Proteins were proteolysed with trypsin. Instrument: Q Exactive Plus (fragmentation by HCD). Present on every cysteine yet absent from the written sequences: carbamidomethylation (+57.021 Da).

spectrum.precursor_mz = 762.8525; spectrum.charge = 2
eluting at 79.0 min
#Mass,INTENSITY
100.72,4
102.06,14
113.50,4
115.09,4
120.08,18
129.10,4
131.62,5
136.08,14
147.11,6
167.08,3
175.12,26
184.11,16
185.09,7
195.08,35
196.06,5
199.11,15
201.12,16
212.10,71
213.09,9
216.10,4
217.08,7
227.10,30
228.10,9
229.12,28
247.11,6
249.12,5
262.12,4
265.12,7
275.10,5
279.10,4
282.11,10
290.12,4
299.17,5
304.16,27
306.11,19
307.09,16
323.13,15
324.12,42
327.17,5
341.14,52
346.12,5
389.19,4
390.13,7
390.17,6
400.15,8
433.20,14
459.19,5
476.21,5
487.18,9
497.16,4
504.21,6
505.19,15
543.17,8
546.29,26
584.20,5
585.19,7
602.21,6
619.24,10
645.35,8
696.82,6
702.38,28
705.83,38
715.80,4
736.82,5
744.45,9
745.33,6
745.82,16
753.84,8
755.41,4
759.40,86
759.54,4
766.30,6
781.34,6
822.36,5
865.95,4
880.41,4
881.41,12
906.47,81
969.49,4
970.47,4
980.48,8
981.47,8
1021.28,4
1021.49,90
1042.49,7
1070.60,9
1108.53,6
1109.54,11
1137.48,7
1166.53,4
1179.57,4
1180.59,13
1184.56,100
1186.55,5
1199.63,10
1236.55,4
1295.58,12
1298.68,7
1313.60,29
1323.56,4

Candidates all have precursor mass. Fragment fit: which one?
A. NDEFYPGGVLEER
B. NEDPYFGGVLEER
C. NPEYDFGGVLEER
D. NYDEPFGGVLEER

NPEYDFGGVLEER, listed as C.

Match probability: 99%
Labelled peaks: {"175.12": "y1+", "304.16": "y2+", "433.20": "y3+", "546.29": "y4+", "645.35": "y5+", "702.38": "y6+", "759.40": "y7+", "906.47": "y8+", "1021.49": "y9+", "1184.56": "y10+", "1313.60": "y11+", "705.83": "y12++", "212.10": "b2+", "341.14": "b3+", "504.21": "b4+", "619.24": "b5+", "766.30": "b6+", "1295.58": "y11-H2O+", "696.82": "y12-H2O++", "195.08": "b2-NH3+", "323.13": "b3-H2O+", "324.12": "b3-NH3+", "487.18": "b4-NH3+", "602.21": "b5-NH3+", "184.11": "a2+", "476.21": "a4+", "753.84": "prec-H2O++", "199.11": "PE-CO internal", "227.10": "PE internal", "262.12": "FGG internal", "279.10": "YD internal", "390.17": "PEY internal", "505.19": "PEYD internal", "102.06": "immonium E", "120.08": "immonium F", "136.08": "immonium Y"}